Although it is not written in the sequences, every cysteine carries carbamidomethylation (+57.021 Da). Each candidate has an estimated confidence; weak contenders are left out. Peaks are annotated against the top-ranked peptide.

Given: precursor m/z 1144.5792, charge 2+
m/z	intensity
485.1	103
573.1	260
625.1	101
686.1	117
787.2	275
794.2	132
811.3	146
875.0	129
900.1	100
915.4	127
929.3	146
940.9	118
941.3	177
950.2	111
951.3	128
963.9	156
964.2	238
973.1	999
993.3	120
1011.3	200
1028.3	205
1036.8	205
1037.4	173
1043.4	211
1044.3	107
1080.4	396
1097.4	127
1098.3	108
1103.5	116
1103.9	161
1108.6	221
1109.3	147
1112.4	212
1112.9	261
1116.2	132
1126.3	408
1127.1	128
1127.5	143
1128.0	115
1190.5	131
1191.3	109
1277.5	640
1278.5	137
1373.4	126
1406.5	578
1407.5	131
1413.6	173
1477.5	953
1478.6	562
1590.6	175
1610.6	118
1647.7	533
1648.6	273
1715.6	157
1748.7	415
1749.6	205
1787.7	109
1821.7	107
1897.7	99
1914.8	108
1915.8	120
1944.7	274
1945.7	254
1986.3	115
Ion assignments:
573.1 y6
686.1 y7
915.4 y9
1043.4 y10
1190.5 y11
1277.5 y12
1406.5 y13
1477.5 y14
1590.6 y15
1647.7 y16
1748.7 y17
875.0 y17++
1944.7 y19
973.1 y19++
1036.8 y20++
811.3 b8
1011.3 b10
1373.4 b13
1715.6 b16
1914.8 b18
485.1 y5-NH3
794.2 b8-NH3
993.3 b10-H2O
1080.4 b11-H2O
1897.7 b18-NH3
1044.3 y10 13C
1191.3 y11 13C
1278.5 y12 13C
1407.5 y13 13C
1478.6 y14 13C
1648.6 y16 13C
1749.6 y17 13C
1915.8 b18 13C
1945.7 y19 13C
Candidate: NTQPVTGIAESM(+15.99)QQTLAQAGVK
How sure: 0.99
PTMs: oxidation on M12
Monoisotopic mass: 2287.1478 Da
Matched intensity: 66%
Bond coverage: 14 of 21
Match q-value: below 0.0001
Stretches of unproven order: N1-T2, P4-V5, Q14-T15, A17-Q18, A19-K22

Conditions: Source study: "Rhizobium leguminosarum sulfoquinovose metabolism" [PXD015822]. organism=Rhizobium cf. leguminosarum. Experimental condition: material: whole cell lysate; treatment: sulfoquinovose. Peptides were generated by digestion with trypsin. MS/MS on LTQ Orbitrap Elite, fragmentation by CID. Fragments were measured at unit resolution, so match them within 0.5 m/z.